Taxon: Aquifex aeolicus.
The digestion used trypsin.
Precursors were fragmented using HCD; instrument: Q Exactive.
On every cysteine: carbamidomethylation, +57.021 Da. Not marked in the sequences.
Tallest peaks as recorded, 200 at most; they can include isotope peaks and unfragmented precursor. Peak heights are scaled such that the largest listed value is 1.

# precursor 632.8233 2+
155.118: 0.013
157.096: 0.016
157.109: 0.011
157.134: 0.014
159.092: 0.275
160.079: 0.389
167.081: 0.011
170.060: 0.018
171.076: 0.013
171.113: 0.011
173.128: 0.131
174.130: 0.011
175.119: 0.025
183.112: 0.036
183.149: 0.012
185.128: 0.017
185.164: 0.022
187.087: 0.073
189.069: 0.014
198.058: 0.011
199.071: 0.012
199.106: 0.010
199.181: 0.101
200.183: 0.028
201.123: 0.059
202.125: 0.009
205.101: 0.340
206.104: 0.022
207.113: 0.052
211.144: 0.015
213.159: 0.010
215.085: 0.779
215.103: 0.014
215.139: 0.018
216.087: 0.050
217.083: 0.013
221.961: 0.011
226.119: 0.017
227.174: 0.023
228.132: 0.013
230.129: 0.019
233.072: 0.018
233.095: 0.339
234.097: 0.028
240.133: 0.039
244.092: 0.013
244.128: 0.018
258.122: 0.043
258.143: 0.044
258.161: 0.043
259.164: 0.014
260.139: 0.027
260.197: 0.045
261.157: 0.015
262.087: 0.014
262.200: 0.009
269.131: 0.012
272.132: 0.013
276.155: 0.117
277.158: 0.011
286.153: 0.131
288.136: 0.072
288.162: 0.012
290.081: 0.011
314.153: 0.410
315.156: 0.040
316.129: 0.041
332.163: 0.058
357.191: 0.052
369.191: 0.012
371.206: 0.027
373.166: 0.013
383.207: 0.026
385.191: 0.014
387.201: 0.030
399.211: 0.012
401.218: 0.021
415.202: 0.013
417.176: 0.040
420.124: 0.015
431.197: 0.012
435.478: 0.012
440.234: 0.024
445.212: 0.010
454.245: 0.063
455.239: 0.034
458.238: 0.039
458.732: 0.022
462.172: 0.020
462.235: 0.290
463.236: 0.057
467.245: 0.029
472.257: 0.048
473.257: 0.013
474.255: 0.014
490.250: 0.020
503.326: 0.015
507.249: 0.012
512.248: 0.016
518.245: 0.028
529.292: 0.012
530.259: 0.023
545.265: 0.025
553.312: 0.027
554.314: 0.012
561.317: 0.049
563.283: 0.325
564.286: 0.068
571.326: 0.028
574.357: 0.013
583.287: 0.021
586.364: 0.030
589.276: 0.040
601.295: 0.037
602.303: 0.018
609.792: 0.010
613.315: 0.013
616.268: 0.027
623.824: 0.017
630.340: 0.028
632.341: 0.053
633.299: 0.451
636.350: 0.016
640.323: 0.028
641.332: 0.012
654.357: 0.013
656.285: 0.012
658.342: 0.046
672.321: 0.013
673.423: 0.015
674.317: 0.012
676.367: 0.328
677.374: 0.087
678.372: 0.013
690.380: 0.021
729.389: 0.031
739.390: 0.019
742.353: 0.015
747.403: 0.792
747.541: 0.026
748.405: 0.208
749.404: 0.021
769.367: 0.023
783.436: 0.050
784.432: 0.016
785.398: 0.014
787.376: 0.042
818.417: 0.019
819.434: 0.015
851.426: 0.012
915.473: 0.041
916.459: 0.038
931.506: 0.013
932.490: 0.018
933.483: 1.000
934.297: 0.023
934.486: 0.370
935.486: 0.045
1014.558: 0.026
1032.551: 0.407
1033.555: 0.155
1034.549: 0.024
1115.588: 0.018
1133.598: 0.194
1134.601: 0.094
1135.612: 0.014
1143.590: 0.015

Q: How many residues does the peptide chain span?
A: It has 10 residues.

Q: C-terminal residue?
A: K (lysine).

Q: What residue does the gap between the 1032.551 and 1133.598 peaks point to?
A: Gap 101.047: threonine (T), residue mass 101.048.

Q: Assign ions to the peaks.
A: 157.134 int AL-CO | 159.092 imm. W | 173.128 int TV-CO | 174.130 int TV-CO isotope | 183.112 int TV-H2O | 185.128 int AL | 201.123 int TV | 202.125 int TV isotope | 205.101 a2+ | 206.104 a2+ isotope | 215.085 b2-H2O+ | 215.139 int LT | 216.087 b2-H2O+ isotope | 230.129 int WA-CO | 233.095 b2+ | 234.097 b2+ isotope | 258.122 int WA | 258.143 y2-H2O+ | 258.161 int VW-CO | 259.164 int VW-CO isotope | 260.139 int TW-CO | 276.155 y2+ | 277.158 y2+ isotope | 286.153 int VW | 288.136 int TW | 314.153 b3-H2O+ | 315.156 b3-H2O+ isotope | 316.129 int WE | 332.163 b3+ | 357.191 int VWA | 369.191 int TVW-H2O | 371.206 int WAL | 383.207 int LTW-H2O | 387.201 int TVW | 401.218 int LTW | 417.176 int TWE | 445.212 y3-NH3+ | 458.238 y7-H2O++ | 458.732 y7-NH3++ | 462.235 y3+ | 463.236 y3+ isotope | 467.245 y7++ | 472.257 int WALT | 473.257 int WALT isotope | 490.250 a4+ | 518.245 b4+ | 530.259 int LTWE | 563.283 y4+ | 564.286 y4+ isotope | 589.276 b5+ | 623.824 p-H2O++ | 676.367 y5+ | 677.374 y5+ isotope | 678.372 y5+ 2nd isotope | 729.389 y6-H2O+ | 747.403 y6+ | 748.405 y6+ isotope | 749.404 y6+ 2nd isotope | 785.398 b7-H2O+ | 915.473 y7-H2O+ | 916.459 y7-NH3+ | 933.483 y7+ | 934.486 y7+ isotope | 935.486 y7+ 2nd isotope | 1032.551 y8+ | 1033.555 y8+ isotope | 1115.588 y9-H2O+ | 1133.598 y9+ | 1134.601 y9+ isotope | 1135.612 y9+ 2nd isotope

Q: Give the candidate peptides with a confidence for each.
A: MTVWALTWEK (prob. 99%)

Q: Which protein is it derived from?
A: Acetyl-CoA carboxylase biotin carboxylase subunit (ENJ61_03805, A0A7C5L2I7), residues 389 to 398.

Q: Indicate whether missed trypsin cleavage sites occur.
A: Missed sites: 0.

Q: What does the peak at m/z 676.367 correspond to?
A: m/z 676.367 = y5+; the last 5 residues (LTWEK), charge 1+.

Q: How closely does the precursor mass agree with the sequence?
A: The calculated m/z is 632.8234, so the error is -0.1 ppm.